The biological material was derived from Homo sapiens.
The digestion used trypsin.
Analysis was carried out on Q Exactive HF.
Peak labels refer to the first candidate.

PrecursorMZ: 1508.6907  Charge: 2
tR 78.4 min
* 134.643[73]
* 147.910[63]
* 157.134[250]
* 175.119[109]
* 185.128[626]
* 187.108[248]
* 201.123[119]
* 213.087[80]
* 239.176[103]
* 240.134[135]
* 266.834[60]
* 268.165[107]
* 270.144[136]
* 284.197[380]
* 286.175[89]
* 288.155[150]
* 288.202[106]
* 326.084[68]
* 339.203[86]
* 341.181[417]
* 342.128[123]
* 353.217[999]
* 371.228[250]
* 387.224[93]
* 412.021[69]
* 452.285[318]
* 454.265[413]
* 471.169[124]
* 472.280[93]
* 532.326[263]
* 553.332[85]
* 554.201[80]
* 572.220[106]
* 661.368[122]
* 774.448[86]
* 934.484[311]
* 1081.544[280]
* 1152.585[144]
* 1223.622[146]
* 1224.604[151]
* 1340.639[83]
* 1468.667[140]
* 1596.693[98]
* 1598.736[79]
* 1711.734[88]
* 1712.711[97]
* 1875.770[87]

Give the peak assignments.
- y1, 175.119
- y2, 288.202
- y4, 532.326
- y5, 661.368
- y6, 774.448
- y7, 934.484
- y8, 1081.544
- y9, 1152.585
- y10, 1223.622
- b2, 185.128
- b3, 284.197
- b4, 371.228
- b4-H2O, 353.217
- b5-H2O, 452.285
- b6-H2O, 553.332
- a2, 157.134
- int(VS), 187.108
- int(VT), 201.123
- int(PD), 213.087
- int(VSV-H2O), 268.165
- int(SVT-H2O), 270.144
- int(VSV), 286.175
- int(SVT), 288.155
- int(PDE), 342.128
- int(VSVT), 387.224
- int(PDEE), 471.169
- int(PDEET), 572.220

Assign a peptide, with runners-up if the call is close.
ALVSVTPDEETYDEEDAAFC(+57.02)LEMLLR, 99%

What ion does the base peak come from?
At m/z 353.217: b4-H2O, corresponding to the first 4 residues (ALVS), charge 1+ after loss of water.

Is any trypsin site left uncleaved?
Missed cleavages: none.

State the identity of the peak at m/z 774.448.
m/z 774.448: y6, the last 6 residues (LEMLLR), charge 1+.